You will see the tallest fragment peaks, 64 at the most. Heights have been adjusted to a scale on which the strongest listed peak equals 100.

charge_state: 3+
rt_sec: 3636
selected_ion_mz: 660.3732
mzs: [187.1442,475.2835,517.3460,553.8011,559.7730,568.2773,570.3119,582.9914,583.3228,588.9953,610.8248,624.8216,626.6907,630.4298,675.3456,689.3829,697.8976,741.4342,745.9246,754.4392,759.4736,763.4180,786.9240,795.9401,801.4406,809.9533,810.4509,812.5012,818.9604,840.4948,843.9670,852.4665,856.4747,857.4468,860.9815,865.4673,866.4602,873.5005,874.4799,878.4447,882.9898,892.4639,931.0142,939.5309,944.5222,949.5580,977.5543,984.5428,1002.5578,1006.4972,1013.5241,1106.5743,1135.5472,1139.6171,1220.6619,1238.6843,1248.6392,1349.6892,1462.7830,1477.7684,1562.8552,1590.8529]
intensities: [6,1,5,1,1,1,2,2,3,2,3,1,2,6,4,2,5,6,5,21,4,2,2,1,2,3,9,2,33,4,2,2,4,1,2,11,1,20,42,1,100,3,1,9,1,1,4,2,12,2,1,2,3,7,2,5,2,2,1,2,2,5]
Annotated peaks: 882.9898 -> y(14)^2, 874.4799 -> y(14)-NH3^2, 818.9604 -> y(13)^2, 754.4392 -> y(12)^2, 1002.5578 -> y(8), 939.5309 -> y(15)^2, 810.4509 -> y(13)-NH3^2, 1139.6171 -> y(9), 630.4298 -> y(5), 187.1442 -> a(2), 517.3460 -> y(4), 745.9246 -> y(12)-NH3^2, 697.8976 -> y(11)^2, 1238.6843 -> y(10), 759.4736 -> y(6), 840.4948 -> b(7), 977.5543 -> b(8), 675.3456 -> b(11)^2, 809.9533 -> y(13)-H2O^2, 610.8248 -> b(10)^2, 812.5012 -> a(7), 984.5428 -> y(8)-H2O, 570.3119 -> y(9)^2, 689.3829 -> y(11)-NH3^2, 1349.6892 -> b(11), 588.9953 -> y(14)^3, 626.6907 -> y(15)^3, 931.0142 -> y(15)-NH3^2, 553.8011 -> b(9)^2, 949.5580 -> a(8)
Best match: TLQELRVHENEITKLR
Estimated confidence: near certain
Formula: C85H147N27O27
Precursor error: +0.9 ppm
Share of listed intensity explained: 77%
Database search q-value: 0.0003
Protein match: Decorin (Dcn, P28654)
Order not shown by the fragments: T13-R16

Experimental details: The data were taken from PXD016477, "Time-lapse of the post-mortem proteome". The biological source of the sample is Mus musculus. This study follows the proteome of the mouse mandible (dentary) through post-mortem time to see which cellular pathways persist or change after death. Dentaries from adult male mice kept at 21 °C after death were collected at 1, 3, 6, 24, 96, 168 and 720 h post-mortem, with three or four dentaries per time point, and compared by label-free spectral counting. Enzymatic digestion was performed using trypsin. The experiment used Q Exactive as its mass spectrometer.